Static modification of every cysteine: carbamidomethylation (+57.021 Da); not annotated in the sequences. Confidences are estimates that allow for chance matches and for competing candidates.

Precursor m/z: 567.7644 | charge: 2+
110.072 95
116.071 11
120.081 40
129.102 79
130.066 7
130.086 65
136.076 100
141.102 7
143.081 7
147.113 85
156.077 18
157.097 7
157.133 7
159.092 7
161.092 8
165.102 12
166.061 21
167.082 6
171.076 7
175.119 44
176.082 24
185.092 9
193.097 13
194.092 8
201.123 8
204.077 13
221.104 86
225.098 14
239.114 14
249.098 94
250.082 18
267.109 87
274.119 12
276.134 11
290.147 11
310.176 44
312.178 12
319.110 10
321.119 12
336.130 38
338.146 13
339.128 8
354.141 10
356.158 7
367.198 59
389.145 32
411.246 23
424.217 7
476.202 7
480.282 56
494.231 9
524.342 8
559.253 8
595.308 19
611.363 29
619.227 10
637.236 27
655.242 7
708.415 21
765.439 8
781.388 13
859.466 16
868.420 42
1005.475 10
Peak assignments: 147.113 -> y1 +K; 310.176 -> y2 +Y; 367.198 -> y3 +G; 480.282 -> y4 +I; 595.308 -> y5 +D; 781.388 -> y6 +W; 868.420 -> y7 +S; 1005.475 -> y8 +H; 267.109 -> b2 +EH; 354.141 -> b3 +S; 655.242 -> b5 +WD; 129.102 -> y1-H2O; 130.086 -> y1-NH3; 249.098 -> b2-H2O; 336.130 -> b3-H2O; 637.236 -> b5-H2O; 239.114 -> a2; 559.253 -> precursor-NH3++; 225.098 -> internal HS; 274.119 -> internal SW; 389.145 -> internal SWD; 110.072 -> H immonium; 136.076 -> Y immonium; 159.092 -> W immonium
ID: EHSWDIGYK
Probability: 90%
Other possibilities: none found
Theoretical neutral mass: 1133.5142 Da; Explained intensity: 63%; Backbone bonds with an ion: 8 of 8

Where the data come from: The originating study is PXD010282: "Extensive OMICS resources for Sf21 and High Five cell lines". Species in the dataset: Spodoptera frugiperda and Trichoplusia ni. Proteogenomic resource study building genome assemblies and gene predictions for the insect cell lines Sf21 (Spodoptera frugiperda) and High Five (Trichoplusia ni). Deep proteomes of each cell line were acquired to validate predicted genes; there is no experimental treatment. Cleaved with trypsin. The software merged each recognised isotope cluster into one peak at charge 1.